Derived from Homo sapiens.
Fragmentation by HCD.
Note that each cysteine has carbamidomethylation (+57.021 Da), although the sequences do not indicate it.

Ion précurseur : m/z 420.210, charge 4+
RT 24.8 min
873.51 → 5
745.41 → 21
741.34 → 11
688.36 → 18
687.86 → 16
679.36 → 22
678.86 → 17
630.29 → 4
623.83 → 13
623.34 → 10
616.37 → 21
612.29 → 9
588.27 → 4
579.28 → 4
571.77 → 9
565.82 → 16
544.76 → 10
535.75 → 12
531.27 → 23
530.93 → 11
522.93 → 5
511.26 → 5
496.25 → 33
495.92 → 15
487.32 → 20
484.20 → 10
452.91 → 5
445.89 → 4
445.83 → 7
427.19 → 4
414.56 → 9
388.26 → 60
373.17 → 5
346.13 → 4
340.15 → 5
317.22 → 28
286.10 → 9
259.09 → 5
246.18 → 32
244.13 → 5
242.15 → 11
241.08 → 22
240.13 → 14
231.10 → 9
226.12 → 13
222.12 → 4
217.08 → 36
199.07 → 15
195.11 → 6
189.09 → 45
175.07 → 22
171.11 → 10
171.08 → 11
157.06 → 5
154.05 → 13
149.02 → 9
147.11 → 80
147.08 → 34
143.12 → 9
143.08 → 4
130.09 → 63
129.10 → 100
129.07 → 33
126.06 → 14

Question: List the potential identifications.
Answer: SSEEDKEKEEVAAVK (prob. 99%)

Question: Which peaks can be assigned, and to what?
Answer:
- 129.10: y1-H2O
- 130.09: y1-NH3
- 143.08: int(AA)
- 143.12: int(VA-CO)
- 147.08: a2
- 147.11: y1
- 157.06: b2-H2O
- 171.11: int(VA)
- 175.07: b2
- 189.09: int(SE-CO)
- 199.07: int(SE-H2O)
- 217.08: int(SE)
- 231.10: int(EE-CO)
- 241.08: int(EE-H2O)
- 242.15: int(VAA)
- 244.13: int(DK)
- 246.18: y2
- 259.09: int(EE)
- 286.10: b3-H2O
- 317.22: y3
- 346.13: int(SEE)
- 373.17: int(EDK)
- 388.26: y4
- 487.32: y5
- 530.93: y14+++
- 565.82: y10++
- 616.37: y6
- 623.34: y11++
- 623.83: y11++ M+1
- 678.86: y12-H2O++
- 679.36: y12-H2O++ M+1
- 687.86: y12++
- 688.36: y12++ M+1
- 745.41: y7
- 873.51: y8

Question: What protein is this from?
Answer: Sperm surface protein Sp17 (SPA17, Q15506), residues 106 to 120.

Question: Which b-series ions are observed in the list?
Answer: b2.

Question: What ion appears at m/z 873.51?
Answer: m/z 873.51 is identified as y8, representing the last 8 residues (KEEVAAVK), charge 1+.